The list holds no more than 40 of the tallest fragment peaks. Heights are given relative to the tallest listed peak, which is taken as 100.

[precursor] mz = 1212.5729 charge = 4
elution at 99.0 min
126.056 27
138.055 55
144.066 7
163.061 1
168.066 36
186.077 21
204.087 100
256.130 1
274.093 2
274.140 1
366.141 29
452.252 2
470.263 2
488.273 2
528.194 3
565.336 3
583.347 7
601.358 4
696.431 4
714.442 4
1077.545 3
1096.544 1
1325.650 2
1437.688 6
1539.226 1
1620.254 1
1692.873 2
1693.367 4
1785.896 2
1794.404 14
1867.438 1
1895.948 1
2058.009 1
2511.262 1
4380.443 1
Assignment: unassigned

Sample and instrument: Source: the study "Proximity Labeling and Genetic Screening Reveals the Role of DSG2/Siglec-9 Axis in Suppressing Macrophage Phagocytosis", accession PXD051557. Organism of origin: Homo sapiens. Experimental condition: strain: A375 melanoma cell line; material: cells; extract: streptavidin enrichment of biotinylated proteins. The protein sample was treated with trypsin for digestion. Acquisition: HCD on Q Exactive.